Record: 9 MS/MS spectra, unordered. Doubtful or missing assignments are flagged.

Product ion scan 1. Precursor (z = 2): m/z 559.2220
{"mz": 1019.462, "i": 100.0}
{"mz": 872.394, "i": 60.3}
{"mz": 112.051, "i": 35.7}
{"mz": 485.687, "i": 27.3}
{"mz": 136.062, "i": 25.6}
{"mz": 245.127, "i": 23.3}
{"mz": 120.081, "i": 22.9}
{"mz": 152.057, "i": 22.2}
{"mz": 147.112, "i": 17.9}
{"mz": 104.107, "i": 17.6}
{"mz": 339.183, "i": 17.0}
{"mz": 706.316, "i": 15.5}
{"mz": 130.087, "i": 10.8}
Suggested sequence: FPS[Phospho]PPS[Phospho]PTK
Confidence: 95%
Matched peaks: 147.112: y1 +K | 706.316: y6 | 485.687: y8²⁺ +PS[Phospho] | 245.127: b2 +FP | 130.087: y1-NH3 | 872.394: y8-H3PO4 | 120.081: immonium F

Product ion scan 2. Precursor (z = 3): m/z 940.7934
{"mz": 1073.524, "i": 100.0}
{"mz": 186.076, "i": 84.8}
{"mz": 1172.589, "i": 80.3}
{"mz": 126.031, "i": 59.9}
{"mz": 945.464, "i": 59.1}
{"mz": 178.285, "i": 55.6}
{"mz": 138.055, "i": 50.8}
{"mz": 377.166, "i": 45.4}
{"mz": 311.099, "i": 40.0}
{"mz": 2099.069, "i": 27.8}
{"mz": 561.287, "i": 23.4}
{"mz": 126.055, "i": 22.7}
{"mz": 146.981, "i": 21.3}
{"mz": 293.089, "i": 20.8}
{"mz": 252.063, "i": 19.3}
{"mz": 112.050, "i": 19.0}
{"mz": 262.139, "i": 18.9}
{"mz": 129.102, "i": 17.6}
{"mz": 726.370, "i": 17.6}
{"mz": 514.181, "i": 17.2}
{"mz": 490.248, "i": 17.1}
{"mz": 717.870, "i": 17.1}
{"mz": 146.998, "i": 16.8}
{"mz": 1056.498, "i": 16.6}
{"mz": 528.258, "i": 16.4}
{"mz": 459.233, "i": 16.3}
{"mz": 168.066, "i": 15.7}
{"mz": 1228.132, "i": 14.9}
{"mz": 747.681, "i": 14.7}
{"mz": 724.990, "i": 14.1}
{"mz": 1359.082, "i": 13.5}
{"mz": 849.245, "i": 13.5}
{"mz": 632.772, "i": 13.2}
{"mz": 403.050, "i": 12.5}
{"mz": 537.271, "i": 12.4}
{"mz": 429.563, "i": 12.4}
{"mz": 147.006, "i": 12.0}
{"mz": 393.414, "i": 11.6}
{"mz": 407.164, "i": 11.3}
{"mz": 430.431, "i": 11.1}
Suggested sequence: AS[Phospho]QELLSKAPEIDSVVQQQQALDDK
Confidence: 65%
Close rivals: ASQELLS[Phospho]KAPEIDSVVQQQQALDDK (20%); something else (15%)
Matched peaks, assuming the first: 262.139: y2 +DK | 377.166: y3 +D | 490.248: y4 +L | 561.287: y5 +A | 945.464: y8 +QQQ | 1073.524: y9 +Q | 1172.589: y10 +V | 2099.069: y19 | 129.102: y1-H2O | 1056.498: y9-NH3 | 528.258: y9-H2O²⁺ | 726.370: b14-H3PO4²⁺

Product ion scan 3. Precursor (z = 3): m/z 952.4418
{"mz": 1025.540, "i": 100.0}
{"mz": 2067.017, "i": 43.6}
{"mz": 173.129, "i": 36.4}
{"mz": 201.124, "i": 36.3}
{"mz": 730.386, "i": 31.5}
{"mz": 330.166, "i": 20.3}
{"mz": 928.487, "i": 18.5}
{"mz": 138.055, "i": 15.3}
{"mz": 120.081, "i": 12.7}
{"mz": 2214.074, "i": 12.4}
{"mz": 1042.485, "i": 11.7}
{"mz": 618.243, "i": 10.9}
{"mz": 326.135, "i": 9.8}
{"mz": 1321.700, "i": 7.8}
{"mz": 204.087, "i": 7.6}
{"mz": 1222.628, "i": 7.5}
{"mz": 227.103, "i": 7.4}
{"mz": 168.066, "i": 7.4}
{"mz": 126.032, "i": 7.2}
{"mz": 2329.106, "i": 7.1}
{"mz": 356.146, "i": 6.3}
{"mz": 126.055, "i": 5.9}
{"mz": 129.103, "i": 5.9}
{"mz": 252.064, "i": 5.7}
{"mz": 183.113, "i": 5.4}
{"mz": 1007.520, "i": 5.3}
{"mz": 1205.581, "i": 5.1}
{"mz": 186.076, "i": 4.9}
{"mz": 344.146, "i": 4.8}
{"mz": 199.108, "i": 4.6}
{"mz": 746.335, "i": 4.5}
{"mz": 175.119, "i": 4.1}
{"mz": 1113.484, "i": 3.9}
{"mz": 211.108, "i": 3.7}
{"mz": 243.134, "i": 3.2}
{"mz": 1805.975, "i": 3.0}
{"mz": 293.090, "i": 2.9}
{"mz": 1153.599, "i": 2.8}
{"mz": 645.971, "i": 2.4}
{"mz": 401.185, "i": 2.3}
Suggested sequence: SLEVDFPEEFDKVS[Phospho]QPPTPSGSLNR
Confidence: 99%
Matched peaks: 175.119: y1 +R | 730.386: y7 | 928.487: y9 +PT | 1025.540: y10 +P | 1153.599: y11 +Q | 201.124: b2 +SL | 330.166: b3 +E | 1007.520: y10-H2O | 1222.628: y12-H3PO4 | 1321.700: y13-H3PO4 | 2067.017: y19-H3PO4 | 2214.074: y20-H3PO4 | 2329.106: y21-H3PO4 | 183.113: b2-H2O | 173.129: a2 | 199.108: internal-PT | 227.103: internal-PE | 243.134: internal-LE | 326.135: internal-EVD-H2O | 344.146: internal-EVD | 356.146: internal-PEE | 618.243: internal-PEEFD | 746.335: internal-PEEFDK | 120.081: immonium F

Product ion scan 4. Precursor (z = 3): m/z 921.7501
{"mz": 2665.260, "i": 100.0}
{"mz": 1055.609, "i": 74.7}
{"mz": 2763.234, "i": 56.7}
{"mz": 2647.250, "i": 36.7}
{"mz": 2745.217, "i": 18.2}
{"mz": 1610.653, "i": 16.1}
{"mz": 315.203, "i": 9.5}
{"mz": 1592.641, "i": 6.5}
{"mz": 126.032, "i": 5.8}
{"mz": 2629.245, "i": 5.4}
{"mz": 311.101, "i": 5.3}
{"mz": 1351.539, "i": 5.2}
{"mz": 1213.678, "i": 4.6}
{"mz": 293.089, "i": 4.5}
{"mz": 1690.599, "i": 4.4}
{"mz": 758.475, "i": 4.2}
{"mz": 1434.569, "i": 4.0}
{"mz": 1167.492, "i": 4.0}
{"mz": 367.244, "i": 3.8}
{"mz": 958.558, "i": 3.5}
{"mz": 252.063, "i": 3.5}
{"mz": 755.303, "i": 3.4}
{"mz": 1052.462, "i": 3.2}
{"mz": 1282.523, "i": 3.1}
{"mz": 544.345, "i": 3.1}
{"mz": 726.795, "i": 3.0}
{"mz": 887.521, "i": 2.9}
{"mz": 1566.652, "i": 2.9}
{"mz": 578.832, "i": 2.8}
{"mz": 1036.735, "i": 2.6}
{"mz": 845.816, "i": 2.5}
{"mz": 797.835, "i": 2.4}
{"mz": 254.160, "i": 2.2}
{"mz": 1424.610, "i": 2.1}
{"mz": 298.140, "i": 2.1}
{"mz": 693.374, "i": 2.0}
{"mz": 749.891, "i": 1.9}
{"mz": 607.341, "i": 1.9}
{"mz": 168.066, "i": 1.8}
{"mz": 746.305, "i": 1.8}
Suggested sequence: RPLPNDDEDDDS[Phospho]TGTPAETITKPAK
Confidence: 90%
Close rivals: RPLPNDDEDDDST[Phospho]GTPAETITKPAK (10%)
Matched peaks, assuming the first: 315.203: y3 +PAK | 544.345: y5 +TK | 758.475: y7 +TI | 887.521: y8 +E | 958.558: y9 +A | 1055.609: y10 +P | 578.832: y11²⁺ +T | 1213.678: y12 +G | 607.341: y12²⁺ | 254.160: b2 +RP | 367.244: b3 +L | 693.374: b6 +PND | 1052.462: b9 +DED | 1167.492: b10 +D | 1282.523: b11 +D | 749.891: y15-H3PO4²⁺ | 1351.539: b12-H3PO4 | 726.795: b13-H3PO4²⁺ | 755.303: b14-H3PO4²⁺ | 1610.653: b15-H3PO4 | 845.816: b15-H2O²⁺ | 2763.234: prec | 298.140: internal-PAE

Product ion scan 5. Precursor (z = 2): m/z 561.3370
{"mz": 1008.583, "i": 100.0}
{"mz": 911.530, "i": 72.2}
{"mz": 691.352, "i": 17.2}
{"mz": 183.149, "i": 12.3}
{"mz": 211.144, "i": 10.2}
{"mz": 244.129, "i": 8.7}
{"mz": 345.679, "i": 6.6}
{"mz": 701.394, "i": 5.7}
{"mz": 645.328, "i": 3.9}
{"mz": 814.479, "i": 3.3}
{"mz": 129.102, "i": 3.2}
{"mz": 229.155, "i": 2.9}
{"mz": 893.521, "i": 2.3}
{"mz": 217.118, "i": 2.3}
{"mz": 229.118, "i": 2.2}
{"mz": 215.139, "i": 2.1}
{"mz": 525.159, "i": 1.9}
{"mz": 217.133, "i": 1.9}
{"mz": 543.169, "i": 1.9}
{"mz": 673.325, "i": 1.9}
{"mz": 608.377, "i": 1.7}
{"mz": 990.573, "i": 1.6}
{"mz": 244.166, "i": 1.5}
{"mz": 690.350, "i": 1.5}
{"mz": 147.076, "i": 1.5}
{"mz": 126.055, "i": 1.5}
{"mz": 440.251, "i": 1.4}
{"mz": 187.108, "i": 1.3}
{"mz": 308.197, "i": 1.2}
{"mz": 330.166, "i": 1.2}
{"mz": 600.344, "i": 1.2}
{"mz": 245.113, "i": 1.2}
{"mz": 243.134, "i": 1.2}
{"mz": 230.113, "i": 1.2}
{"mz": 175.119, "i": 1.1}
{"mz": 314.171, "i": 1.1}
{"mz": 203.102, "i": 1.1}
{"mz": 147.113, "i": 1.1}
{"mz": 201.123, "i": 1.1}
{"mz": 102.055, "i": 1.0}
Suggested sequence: not identified

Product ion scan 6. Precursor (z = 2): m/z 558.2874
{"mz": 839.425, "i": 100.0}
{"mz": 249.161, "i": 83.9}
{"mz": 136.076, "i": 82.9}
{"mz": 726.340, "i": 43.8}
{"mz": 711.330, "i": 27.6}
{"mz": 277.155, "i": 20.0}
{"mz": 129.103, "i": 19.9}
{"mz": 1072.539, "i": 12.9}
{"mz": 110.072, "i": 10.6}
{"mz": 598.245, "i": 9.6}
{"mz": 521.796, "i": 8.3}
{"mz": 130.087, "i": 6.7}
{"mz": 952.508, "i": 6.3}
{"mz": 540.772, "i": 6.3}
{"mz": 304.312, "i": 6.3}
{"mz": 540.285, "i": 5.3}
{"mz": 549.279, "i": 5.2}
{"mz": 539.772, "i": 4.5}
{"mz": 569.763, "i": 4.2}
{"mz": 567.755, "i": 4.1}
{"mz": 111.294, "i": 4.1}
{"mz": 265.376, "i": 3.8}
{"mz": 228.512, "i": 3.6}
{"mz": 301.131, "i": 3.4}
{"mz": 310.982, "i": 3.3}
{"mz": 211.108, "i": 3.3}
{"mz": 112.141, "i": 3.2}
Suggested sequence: unknown

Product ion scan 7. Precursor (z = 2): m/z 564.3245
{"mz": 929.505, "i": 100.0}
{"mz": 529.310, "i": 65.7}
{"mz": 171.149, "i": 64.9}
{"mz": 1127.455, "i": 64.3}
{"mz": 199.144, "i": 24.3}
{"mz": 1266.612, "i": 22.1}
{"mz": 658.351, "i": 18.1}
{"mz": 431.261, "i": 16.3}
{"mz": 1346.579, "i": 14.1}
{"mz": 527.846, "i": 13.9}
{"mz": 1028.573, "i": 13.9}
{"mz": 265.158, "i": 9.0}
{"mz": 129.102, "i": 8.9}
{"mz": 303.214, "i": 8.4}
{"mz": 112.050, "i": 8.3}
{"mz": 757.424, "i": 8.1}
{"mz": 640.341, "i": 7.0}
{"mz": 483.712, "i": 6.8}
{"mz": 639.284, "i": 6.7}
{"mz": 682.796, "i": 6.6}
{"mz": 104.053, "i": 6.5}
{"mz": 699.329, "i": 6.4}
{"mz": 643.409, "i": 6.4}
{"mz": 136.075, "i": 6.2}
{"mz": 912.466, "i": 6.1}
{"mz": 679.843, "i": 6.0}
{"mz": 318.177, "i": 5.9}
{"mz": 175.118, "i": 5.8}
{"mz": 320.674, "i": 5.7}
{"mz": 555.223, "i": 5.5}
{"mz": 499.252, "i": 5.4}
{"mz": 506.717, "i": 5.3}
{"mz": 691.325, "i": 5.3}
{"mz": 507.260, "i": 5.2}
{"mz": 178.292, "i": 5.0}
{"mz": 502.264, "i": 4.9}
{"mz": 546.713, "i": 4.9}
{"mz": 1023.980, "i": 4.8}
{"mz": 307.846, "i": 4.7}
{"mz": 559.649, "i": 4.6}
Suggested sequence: VVDGNLVINGK
Confidence: 90%
Matched peaks: 318.177: y3 +NGK | 431.261: y4 +I | 643.409: y6 +LV | 929.505: y9 +DGN | 1028.573: y10 +V | 199.144: b2 +VV | 129.102: y1-H2O | 171.149: a2

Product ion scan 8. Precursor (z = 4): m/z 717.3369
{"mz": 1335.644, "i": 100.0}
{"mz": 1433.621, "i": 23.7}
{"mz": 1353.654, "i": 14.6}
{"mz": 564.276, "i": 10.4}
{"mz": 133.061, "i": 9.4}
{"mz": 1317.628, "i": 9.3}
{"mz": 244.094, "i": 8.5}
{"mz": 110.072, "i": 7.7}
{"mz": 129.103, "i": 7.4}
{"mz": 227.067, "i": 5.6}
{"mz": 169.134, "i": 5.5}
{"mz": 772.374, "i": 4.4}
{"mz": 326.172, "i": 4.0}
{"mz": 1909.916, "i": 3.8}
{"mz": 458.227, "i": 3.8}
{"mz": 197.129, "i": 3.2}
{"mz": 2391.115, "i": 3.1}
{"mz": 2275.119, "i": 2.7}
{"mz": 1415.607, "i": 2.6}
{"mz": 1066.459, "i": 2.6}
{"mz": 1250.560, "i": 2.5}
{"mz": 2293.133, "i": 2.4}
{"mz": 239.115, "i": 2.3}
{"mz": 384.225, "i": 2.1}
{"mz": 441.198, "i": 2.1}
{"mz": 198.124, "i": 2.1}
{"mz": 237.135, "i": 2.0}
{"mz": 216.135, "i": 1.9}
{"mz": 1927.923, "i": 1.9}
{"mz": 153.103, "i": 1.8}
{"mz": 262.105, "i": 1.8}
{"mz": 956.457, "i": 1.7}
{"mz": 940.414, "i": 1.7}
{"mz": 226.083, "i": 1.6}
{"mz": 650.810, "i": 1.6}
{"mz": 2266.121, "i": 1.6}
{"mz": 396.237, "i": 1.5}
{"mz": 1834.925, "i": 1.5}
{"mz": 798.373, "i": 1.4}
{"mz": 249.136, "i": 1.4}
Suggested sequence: KSS[Phospho]VPIKEHEHQDTVHHTHTPVEN
Confidence: 65%
Close rivals: KSSVPIKEHEHQDTVHHTHT[Phospho]PVEN (10%); KS[Phospho]SVPIKEHEHQDTVHHTHTPVEN (5%); KSSVPIKEHEHQDT[Phospho]VHHTHTPVEN (5%); something else (15%)
Matched peaks, assuming the first: 133.061: y1 +N | 262.105: y2 +E | 458.227: y4 +PV | 216.135: b2 +KS | 798.373: b13²⁺ | 244.094: y2-H2O | 441.198: y4-NH3 | 198.124: b2-H2O | 384.225: b4-H3PO4 | 1834.925: b16-H3PO4 | 2391.115: b20-H2O | 110.072: immonium H

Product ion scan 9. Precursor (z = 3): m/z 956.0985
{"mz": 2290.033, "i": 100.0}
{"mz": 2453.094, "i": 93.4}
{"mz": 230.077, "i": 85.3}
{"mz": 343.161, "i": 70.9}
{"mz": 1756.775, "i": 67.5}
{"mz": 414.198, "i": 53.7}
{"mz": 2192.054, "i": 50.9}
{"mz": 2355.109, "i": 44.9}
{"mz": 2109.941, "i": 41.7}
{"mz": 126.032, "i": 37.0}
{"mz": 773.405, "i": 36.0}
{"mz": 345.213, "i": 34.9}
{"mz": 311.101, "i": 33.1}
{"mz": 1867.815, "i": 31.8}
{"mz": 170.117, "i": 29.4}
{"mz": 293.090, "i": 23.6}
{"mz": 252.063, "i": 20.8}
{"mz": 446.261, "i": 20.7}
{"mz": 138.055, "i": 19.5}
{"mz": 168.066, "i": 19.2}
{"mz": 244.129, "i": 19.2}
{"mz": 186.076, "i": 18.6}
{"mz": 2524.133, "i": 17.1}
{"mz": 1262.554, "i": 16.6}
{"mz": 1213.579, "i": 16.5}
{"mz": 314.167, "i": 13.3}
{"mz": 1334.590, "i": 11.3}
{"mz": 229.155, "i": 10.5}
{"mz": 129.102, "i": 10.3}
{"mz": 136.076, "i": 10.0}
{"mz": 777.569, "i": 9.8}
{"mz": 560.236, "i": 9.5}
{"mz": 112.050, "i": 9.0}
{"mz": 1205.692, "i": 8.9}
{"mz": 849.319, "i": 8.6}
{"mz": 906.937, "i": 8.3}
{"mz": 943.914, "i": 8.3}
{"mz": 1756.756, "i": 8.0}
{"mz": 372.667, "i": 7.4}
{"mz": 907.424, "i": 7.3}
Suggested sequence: DNLAYYQIEPHTSPEPAS[Phospho]PTETPTK
Confidence: 80%
Close rivals: DNLAYYQIEPHTS[Phospho]PEPASPTETPTK (5%)
Matched peaks, assuming the first: 345.213: y3 +PTK | 446.261: y4 +T | 773.405: y7 +PTE | 1334.590: y12 | 1756.775: y16 | 2290.033: y20 | 2453.094: y21 +Y | 2524.133: y22 +A | 230.077: b2 +DN | 343.161: b3 +L | 414.198: b4 +A | 129.102: y1-H2O | 1867.815: y17-H2O | 2109.941: y19-NH3 | 2192.054: y20-H3PO4 | 2355.109: y21-H3PO4 | 1213.579: y22-H3PO4²⁺ | 560.236: b5-NH3 | 136.076: immonium Y

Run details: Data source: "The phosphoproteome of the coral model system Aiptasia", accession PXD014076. Sample: Exaiptasia diaphana. Urea lysis, FASP trypsin/Lys-C digestion, high pH reversed-phase fractionation, TiO2 phosphopeptide enrichment, nanoLC on C18 with Q Exactive HF (DDA) or Orbitrap Fusion Lumos (DIA). Digestion enzyme: trypsin. Peaks come from MaxQuant's processed lists, in which most multiply charged fragments are given as 1+.